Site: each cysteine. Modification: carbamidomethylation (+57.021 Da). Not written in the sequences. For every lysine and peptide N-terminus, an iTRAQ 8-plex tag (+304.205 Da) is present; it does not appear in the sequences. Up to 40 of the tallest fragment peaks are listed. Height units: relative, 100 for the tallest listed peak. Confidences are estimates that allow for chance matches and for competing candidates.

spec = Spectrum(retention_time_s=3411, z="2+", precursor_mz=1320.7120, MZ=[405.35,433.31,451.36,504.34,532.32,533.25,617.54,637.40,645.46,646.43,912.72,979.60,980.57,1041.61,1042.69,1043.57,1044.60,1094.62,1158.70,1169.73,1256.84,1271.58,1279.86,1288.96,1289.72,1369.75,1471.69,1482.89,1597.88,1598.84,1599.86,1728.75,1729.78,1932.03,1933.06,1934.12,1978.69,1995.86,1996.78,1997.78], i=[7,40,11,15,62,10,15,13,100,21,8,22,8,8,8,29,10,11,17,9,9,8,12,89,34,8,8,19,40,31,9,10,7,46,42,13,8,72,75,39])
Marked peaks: y1 at 451.36 | y3 at 637.40 | y6 at 1043.57 | y7 at 1158.70 | y8 at 1271.58 | y10 at 1471.69 | y11 at 1599.86 | y12 at 1728.75 | y15 at 1995.86 | b1 at 433.31 | b2 at 532.32 | b3 at 645.46 | b6 at 912.72 | b7 at 1041.61 | b8 at 1169.73 | b9 at 1256.84 | b10 at 1369.75 | b11 at 1482.89 | b12 at 1597.88 | a1 at 405.35 | a2 at 504.34 | a3 at 617.54 | b2 13C at 533.25 | b3 13C at 646.43 | y6 13C at 1044.60 | b12 13C at 1598.84 | y12 13C at 1729.78 | y15 13C at 1996.78
Proposed sequence: QVIPGLEQSLLDM(+15.99)CVGEK
P(correct): 99%
Modifications: oxidation on M13
Molecular formula: C100[13C]14H194N28[15N]2O36S2
Monoisotopic mass: 2639.4124 Da
Share of listed intensity explained: 67%
From protein: peptidylprolyl isomerase (Fkbp11, A6KCA2)
Location: 91-108
Precursor neutral mass: 2639.409 Da
Stretches of unproven order: P4-L6, M13-V15, G16-E17

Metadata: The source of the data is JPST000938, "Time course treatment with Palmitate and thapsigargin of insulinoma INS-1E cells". This sample is of Rattus rattus origin. Recorded for this sample: material: INS-1E insulinoma cells; strain: INS-1E. Enzymatic digestion was performed using trypsin. The instrument in this experiment was LTQ Orbitrap Velos; ions were fragmented by CID. Low-resolution MS/MS; allow 0.5 m/z on fragment masses.